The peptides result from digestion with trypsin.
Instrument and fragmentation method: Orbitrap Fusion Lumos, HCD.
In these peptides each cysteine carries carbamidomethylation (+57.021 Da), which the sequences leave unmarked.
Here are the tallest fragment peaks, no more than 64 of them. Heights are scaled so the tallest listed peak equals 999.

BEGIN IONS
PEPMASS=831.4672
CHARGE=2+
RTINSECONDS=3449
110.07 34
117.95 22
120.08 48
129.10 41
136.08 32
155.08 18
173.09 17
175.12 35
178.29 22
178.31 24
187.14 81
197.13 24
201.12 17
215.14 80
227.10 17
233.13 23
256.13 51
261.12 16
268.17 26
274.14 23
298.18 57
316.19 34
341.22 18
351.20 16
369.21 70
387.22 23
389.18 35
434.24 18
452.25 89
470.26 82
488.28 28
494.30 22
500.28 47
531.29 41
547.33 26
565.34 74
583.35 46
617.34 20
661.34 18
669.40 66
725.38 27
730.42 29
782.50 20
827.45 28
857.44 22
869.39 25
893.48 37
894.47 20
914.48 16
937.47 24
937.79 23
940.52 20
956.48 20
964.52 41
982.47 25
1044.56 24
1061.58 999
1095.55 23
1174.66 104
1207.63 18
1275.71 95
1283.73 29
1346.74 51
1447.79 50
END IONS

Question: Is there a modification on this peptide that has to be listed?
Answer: No, there is none to report.

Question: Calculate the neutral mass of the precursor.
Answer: The value is 1660.920 Da, the product of (m/z − 1.00728) and 2.

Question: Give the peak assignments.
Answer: 136.08 = Imm-Y | 155.08 = internal TA-H2O | 173.09 = internal TA | 175.12 = y_1 | 187.14 = a_2 | 197.13 = b_2-H2O | 201.12 = internal LS | 215.14 = b_2 | 256.13 = internal TAT-H2O | 274.14 = internal TAT | 298.18 = b_3-H2O | 316.19 = b_3 | 369.21 = b_4-H2O | 387.22 = b_4 | 470.26 = b_5-H2O | 488.28 = b_5 | 531.29 = y_10 2+ | 583.35 = b_6-H2O | 617.34 = y_6 | 730.42 = y_7 | 893.48 = y_8 | 964.52 = y_9 | 1061.58 = y_10 | 1174.66 = y_11 | 1275.71 = y_12 | 1346.74 = y_13 | 1447.79 = y_14

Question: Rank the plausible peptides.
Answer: TLTATLPAYLNALSGR (prob. 99%)